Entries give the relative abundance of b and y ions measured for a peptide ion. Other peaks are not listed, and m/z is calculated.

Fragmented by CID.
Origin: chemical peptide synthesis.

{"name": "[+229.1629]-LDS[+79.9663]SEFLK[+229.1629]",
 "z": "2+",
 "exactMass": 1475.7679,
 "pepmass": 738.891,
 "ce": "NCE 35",
 "masses": [458.281,852.503,376.276,636.428,1019.501,1101.507,489.360,343.254,841.354,1134.528,988.423,765.471,567.768,625.280,712.312,383.239,510.254],
 "heights": [100,94,66,55,44,34,28,27,22,17,16,14,13,12,11,2,2],
 "ann": ["b2","y5","y1","y3","y6","b7","y2","b1","b5","y7","b6","y4","y7^2","b3","b4","y4^2","y6^2"]}

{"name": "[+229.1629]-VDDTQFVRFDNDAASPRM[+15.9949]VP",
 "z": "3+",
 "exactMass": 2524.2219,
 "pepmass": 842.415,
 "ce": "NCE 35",
 "masses": [726.870,559.292,983.976,955.958,1073.504,444.266,773.397,788.399,912.442,1041.489,595.822,935.467],
 "heights": [100,47,40,20,20,13,13,13,13,13,7,7],
 "ann": ["b10^2","b3","y17^2","b15^2","y10","b2","y7","b5","b14^2","y18^2","b8^2","b6"]}

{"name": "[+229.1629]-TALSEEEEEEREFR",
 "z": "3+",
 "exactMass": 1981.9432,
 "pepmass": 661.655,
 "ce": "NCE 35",
 "masses": [831.389,322.187,562.254,904.923,731.414,860.456,626.776,766.867,497.733,989.499,304.169,368.690,515.339,433.212,602.371,826.874,1118.542,1247.584,402.255,451.230,1376.627,791.355,331.218,734.813,607.331,691.297,736.374,865.416],
 "heights": [100,60,25,25,23,22,21,21,19,15,14,14,14,12,10,9,8,8,6,6,6,5,4,4,2,2,2,1],
 "ann": ["b12^2","y2","y8^2","b13^2","b5","b6","y9^2","b11^2","y7^2","b7","y4^2","y5^2","b3","y6^2","b4","y13^2","b8","b9","b2","y3","b10","y12^2","b1","y11^2","y4","y10^2","y5","y6"]}

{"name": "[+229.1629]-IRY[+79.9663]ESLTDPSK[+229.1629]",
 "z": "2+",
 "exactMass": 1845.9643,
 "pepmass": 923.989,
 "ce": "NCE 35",
 "masses": [1287.618,560.361,376.276,871.428,463.308,675.387,976.551,1071.544,1172.591,776.435],
 "heights": [100,90,9,4,2,2,2,2,2,1],
 "ann": ["b8","y3","y1","b4","y2","y4","y7","b6","b7","y5"]}